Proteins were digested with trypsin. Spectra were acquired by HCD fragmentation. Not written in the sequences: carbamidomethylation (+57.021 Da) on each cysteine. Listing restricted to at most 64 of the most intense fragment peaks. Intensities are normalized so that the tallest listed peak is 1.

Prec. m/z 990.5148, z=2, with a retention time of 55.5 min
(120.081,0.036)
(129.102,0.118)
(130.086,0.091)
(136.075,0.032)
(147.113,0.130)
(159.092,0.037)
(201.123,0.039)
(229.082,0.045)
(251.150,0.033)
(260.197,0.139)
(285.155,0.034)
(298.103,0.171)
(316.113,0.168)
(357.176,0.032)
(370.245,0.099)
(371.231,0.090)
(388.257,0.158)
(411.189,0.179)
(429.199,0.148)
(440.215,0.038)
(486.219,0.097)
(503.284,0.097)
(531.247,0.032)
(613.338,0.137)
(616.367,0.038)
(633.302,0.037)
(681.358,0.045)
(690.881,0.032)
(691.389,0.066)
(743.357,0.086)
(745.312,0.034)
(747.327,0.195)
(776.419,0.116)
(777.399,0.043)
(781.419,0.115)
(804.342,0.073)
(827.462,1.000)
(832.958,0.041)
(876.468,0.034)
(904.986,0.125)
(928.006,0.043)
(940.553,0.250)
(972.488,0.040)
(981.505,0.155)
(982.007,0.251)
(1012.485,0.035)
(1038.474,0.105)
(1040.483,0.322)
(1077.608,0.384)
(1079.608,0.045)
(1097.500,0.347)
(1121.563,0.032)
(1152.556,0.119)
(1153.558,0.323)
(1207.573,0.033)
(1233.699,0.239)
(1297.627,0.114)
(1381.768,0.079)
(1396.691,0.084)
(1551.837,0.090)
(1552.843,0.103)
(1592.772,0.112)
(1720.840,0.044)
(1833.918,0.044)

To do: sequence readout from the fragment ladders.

Neutral precursor mass: 1979.015 Da, from m/z 990.5148 at charge 2+.

y series, C-terminal residue first, counted from water plus a proton (19.018):
y1 147.113: +128.095 = K
y2 260.197: +113.084 = L/I
y3 388.257: +128.060 = Q
y4 503.284: +115.027 = D
y5 616.367: +113.083 = L/I
y7 827.462: +211.095 = a gap that fits N + P (order open)
y8 940.553: +113.091 = L/I
y9 1077.608: +137.055 = H
y ion 1233.699: +156.091 = a gap that fits R, or G + V (order open)
y ion 1551.837: +318.138 = an open gap
From the final y ion to the full peptide (MH+): 428.19 = an open gap

The b ladder begins at 1.007 (a proton) and is read from the N-terminus:
b2 229.082: +228.075 = a gap that fits M + P, or N + N (order open)
b3 316.113: +87.031 = S
b4 429.199: +113.086 = L/I
b5 486.219: +57.020 = G
b7 747.327: +261.108 = a gap that fits F + N (order open)
b8 804.342: +57.015 = G
b10 1040.483: +236.141 = a gap that fits H + V (order open)
b11 1153.558: +113.075 = L/I
b ion 1592.772: +439.214 = an open gap
b ion 1720.840: +128.068 = Q
b ion 1833.918: +113.078 = L/I
The gap from the last b ion to the whole peptide (MH+, less water) is 128.09, which corresponds to K

Between the cleavages of b 804.342 and y 1077.608, by the precursor mass: 99.08 = V

Sequence with mass gaps: {228.075}SLG{261.108}GVHL{211.095}LDQLK. L is written for L/I.

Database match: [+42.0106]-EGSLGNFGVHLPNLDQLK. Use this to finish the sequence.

The gap of 228.075 is [+42.0106]-EG, calculated 228.075.
The gap of 261.108 is NF, calculated 261.111.
The gap of 211.095 is PN, calculated 211.096.
Its calculated mass is 1979.011 Da, and the precursor gives 1979.015.

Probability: 0.99
Interpreted peaks:
- y1, 147.113
- y2, 260.197
- y3, 388.257
- y4, 503.284
- y5, 616.367
- y7, 827.462
- y8, 940.553
- y9, 1077.608
- y11, 1233.699
- y12 2+, 690.881
- y14, 1551.837
- y14 2+, 776.419
- y15 2+, 832.958
- y16 2+, 876.468
- y17 2+, 904.986
- b2, 229.082
- b3, 316.113
- b4, 429.199
- b5, 486.219
- b7, 747.327
- b8, 804.342
- b10, 1040.483
- b11, 1153.558
- b15, 1592.772
- b16, 1720.840
- b17, 1833.918
- y1-H2O, 129.102
- y1-NH3, 130.086
- y3-H2O, 370.245
- y3-NH3, 371.231
- b3-H2O, 298.103
- b4-H2O, 411.189
- a10, 1012.485
- prec-H2O 2+, 981.505
- prec-NH3 2+, 982.007
- int. SL, 201.123
- int. HL, 251.150
- int. LGN, 285.155
- int. LDQ, 357.176
- int. PNLD, 440.215
- int. PNLDQL, 681.358
- immonium F, 120.081
- y14 iso1, 1552.843